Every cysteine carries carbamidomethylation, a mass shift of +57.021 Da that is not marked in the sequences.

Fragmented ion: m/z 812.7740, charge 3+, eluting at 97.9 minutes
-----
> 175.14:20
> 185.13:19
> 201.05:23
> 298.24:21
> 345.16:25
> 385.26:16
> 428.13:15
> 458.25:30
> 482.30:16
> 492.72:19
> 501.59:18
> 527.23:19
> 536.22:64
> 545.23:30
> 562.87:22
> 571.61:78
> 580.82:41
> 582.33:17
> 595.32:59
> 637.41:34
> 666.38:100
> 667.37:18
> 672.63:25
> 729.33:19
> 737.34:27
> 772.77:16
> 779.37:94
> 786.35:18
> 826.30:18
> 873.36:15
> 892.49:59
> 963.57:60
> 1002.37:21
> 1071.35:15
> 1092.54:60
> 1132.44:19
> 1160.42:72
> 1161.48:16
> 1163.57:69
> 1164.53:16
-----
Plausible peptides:
1. RPMSVGTGSESAIAEALLAHLGLR (prob. 0.99)
Mods: none
Calculated mass: 2435.2955 Da
Cleavages seen: 17 of 23
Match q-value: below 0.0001
Neutral mass: 2435.300 Da
What each peak is: 666.38 = y6; 779.37 = y7; 1160.42 = b12; 1163.57 = y11; 1092.54 = y10; 963.57 = y9; 892.49 = y8; 595.32 = y5; 580.82 = b12++; 637.41 = b13++; 545.23 = b11++; 458.25 = y4; 737.34 = b15++; 672.63 = b14++; 345.16 = y3; 1002.37 = b10; 298.24 = y5++; 175.14 = y1; 729.33 = b7; 826.30 = y16++; 501.59 = b10++; 786.35 = b8; 667.37 = y6 iso1; 582.33 = y11++; 385.26 = b3; 772.77 = b16++; 1164.53 = y11 iso1; 482.30 = y9++; 1161.48 = b12 iso1; 1071.35 = b11-H2O; 873.36 = b9

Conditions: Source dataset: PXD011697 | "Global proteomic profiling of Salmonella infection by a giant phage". The origin of the sample is Salmonella phage SPN3US. The digestion used trypsin. The peptides were measured on Orbitrap Fusion Lumos. Expect fragment mass errors of up to 0.5 m/z.